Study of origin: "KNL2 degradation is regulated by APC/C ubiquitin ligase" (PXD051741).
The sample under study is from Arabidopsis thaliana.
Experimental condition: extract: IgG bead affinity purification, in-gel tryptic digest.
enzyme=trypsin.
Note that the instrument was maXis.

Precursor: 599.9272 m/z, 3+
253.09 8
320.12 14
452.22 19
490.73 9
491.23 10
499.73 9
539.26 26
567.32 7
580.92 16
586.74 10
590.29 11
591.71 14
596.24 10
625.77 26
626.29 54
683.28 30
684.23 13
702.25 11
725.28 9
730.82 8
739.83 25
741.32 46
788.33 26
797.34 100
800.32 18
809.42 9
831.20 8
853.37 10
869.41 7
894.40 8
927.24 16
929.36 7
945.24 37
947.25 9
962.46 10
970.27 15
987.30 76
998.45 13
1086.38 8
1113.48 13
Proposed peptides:
1) GFDLDHDEKDSSYNR (0.99)
Elemental formula: C75H108N22O30
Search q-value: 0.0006
Measured neutral mass: 1796.760 Da
Termini: one end was not made by the enzyme
Order not shown by the fragments: Y13-R15
Ion assignments:
253.09: int DH
320.12: b3
452.22: y3
490.73: y8-H2O++
491.23: y8-H2O++ iso1
499.73: y8++
539.26: y4
580.92: y14+++
586.74: b10++
625.77: y10++
626.29: y5
683.28: y11++
730.82: y12-H2O++
739.83: y12++
741.32: y6
788.33: y13-H2O++
797.34: y13++
800.32: b7
869.41: y7
929.36: b8
998.45: y8
1113.48: y9